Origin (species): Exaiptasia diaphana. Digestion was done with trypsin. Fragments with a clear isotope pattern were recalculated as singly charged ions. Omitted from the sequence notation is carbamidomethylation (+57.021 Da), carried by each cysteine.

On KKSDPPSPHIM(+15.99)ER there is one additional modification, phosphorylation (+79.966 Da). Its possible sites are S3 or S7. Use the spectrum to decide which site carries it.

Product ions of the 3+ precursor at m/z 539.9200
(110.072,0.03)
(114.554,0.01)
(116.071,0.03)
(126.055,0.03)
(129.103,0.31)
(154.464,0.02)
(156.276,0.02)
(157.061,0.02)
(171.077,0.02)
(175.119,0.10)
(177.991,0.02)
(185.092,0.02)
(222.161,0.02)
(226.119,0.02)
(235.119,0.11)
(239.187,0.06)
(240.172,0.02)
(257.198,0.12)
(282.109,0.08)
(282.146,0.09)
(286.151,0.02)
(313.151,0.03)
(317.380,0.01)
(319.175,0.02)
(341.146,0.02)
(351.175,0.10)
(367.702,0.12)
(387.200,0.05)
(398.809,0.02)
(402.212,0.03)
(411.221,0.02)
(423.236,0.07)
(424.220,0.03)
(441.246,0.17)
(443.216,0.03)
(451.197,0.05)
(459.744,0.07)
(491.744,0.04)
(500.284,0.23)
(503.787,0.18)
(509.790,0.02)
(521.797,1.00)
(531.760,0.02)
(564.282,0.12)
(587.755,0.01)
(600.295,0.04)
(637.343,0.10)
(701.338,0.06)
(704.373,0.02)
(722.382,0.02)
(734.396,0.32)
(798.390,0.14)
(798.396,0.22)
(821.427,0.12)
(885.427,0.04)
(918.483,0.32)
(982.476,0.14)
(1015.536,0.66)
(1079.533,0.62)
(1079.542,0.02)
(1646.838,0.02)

Fits S3, not S7: y(7) at 885.427, y(8) at 982.476 and y(9) at 1079.533. site: S3 | peptide: KKS(+79.97)DPPSPHIM(+15.99)ER.

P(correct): 99%
Peak assignments: 110.072 immonium H, 129.103 b(2)^2+, 175.119 y(1), 239.187 b(2)-H2O, 240.172 b(2)-NH3, 257.198 b(2), 282.146 internal-PPS, 286.151 y(2)-H2O, 319.175 y(5)-CH4SO^2+, 351.175 y(5)^2+, 387.200 y(3)-CH4SO, 411.221 y(7)-CH4SO^2+, 441.246 b(4)-H3PO4, 443.216 y(7)^2+, 451.197 y(3), 459.744 y(8)-CH4SO^2+, 491.744 y(8)^2+, 500.284 y(4)-CH4SO, 531.760 y(9)-NH3^2+, 564.282 y(4), 637.343 y(5)-CH4SO, 701.338 y(5), 722.382 b(7)-H3PO4, 734.396 y(6)-CH4SO, 798.390 y(6), 821.427 y(7)-CH4SO, 885.427 y(7), 918.483 y(8)-CH4SO, 982.476 y(8), 1015.536 y(9)-CH4SO, 1079.533 y(9)